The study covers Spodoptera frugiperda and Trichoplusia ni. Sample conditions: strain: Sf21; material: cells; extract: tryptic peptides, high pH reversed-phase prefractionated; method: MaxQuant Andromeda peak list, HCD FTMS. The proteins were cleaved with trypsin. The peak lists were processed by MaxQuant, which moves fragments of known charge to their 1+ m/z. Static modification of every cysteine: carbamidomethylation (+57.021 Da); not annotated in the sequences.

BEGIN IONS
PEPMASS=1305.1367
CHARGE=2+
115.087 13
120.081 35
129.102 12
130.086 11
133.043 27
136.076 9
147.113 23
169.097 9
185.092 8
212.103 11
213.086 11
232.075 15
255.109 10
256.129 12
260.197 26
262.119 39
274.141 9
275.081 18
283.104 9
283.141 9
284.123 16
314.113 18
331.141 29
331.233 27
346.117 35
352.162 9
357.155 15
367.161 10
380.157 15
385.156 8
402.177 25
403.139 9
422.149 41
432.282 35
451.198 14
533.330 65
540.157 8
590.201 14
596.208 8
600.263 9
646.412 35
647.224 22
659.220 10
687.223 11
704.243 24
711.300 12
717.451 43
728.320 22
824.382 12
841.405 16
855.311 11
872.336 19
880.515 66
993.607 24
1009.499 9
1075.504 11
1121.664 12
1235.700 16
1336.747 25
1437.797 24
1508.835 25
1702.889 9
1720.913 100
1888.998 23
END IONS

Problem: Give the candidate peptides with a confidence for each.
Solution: {"FNCANGGPAPDATTNQIYALTTAIK": "99%"}

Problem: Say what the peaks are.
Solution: 1720.91 is y16 | 880.52 is y8 | 533.33 is y5 | 717.45 is y7 | 422.15 is b3 | 262.12 is b2 | 120.08 is immonium F | 432.28 is y4 | 646.41 is y6 | 346.12 is internal NCA | 133.04 is immonium C(cam) | 331.23 is y3 | 260.20 is y2 | 1336.75 is y12 | 1508.84 is y14 | 993.61 is y9 | 1437.80 is y13 | 704.24 is b7-NH3 | 147.11 is y1 | 1889.00 is y18 | 647.22 is b6-NH3 | 872.34 is b9-NH3 | 275.08 is internal NC | 284.12 is internal APD | 1235.70 is y11 | 232.08 is internal CA | 590.20 is b5-NH3 | 129.10 is y1-H2O | 256.13 is internal ATT-H2O | 1121.66 is y10 | 212.10 is internal GGP | 213.09 is internal PD | 130.09 is y1-NH3 | 283.14 is internal GGPA | 274.14 is internal ATT | 600.26 is internal PDATTN | 1702.89 is y16-H2O | 169.10 is internal PA | 136.08 is immonium Y | 403.14 is internal CANG | 185.09 is internal PD-CO

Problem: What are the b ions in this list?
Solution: b2 and b3.

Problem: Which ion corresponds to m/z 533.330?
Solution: The peak at m/z 533.330 is y5: the last 5 residues (TTAIK), charge 1+.